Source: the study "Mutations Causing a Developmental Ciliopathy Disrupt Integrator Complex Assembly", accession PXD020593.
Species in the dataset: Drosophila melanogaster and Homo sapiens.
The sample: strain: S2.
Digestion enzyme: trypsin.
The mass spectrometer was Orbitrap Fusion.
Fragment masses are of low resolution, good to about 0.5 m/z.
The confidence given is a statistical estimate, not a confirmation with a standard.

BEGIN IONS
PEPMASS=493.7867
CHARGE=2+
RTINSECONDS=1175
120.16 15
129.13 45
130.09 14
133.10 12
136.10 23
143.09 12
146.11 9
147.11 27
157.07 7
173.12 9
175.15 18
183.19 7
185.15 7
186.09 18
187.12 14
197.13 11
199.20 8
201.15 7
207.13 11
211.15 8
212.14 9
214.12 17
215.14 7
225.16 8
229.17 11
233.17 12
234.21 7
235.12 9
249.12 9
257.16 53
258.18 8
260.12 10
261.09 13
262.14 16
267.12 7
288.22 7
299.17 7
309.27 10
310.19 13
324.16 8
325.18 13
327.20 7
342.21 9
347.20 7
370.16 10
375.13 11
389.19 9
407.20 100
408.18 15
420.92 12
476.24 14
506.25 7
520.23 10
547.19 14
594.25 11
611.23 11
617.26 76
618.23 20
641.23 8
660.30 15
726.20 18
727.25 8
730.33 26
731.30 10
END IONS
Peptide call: AGQLPLPYK (confidence 99%)
PTMs: none; Molecular formula: C47H75N11O12; Monoisotopic mass: 985.5597 Da; Precursor mass error: -0.8 ppm; Bonds covered: 6 of 8; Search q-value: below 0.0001; Residues whose order the peaks leave open: A1-Q3
Matched peaks: 129.13 is b2 or y1-H2O, 136.10 is immonium Y, 147.11 is y1, 229.17 is a3, 257.16 is b3, 309.27 is y5++, 310.19 is y2, 370.16 is b4, 389.19 is y3-H2O, 407.20 is y3, 408.18 is y3 13C, 520.23 is y4, 617.26 is y5, 618.23 is y5 13C, 730.33 is y6, 731.30 is y6 13C